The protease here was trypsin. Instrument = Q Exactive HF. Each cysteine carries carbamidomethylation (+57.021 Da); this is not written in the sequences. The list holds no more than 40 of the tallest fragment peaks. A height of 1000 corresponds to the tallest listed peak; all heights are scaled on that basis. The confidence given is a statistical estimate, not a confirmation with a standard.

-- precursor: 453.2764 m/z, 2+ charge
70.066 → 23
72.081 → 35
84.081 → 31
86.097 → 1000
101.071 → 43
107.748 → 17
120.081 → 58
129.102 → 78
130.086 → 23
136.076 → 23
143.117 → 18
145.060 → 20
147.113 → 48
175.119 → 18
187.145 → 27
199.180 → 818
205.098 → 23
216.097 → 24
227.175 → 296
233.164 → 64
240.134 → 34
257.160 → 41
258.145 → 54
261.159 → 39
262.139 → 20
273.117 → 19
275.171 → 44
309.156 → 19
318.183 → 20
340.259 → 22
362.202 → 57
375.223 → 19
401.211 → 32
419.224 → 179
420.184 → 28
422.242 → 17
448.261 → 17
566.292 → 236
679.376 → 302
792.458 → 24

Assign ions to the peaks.
- L/I immonium, 86.097
- a2, 199.180
- y6, 679.376
- b2, 227.175
- y5, 566.292
- y4, 419.224
- y1-H2O, 129.102
- int(IF-CO), 233.164
- F immonium, 120.081
- y3, 362.202
- y2-NH3, 258.145
- y1, 147.113
- y2, 275.171
- Q immonium, 101.071
- y2-H2O, 257.160
- int(IF), 261.159
- y4-H2O, 401.211
- K-NH3 immonium, 84.081
- int(FGSQ), 420.184
- int(SQ), 216.097
- y7, 792.458
- int(FG), 205.098
- y1-NH3, 130.086
- b3, 340.259
- int(GS), 145.060
- int(IFG), 318.183
- int(GSQ), 273.117

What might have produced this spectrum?
LIIFGSQK (very strong, 99%)

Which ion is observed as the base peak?
That peak, m/z 86.097, is L/I immonium: the immonium ion of leucine or isoleucine.

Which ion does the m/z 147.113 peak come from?
You are looking at y1 at m/z 147.113, which corresponds to the last residue (K), charge 1+.

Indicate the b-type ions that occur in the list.
b2 and b3.

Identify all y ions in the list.
y1, y2, y3, y4, y5, y6 and y7.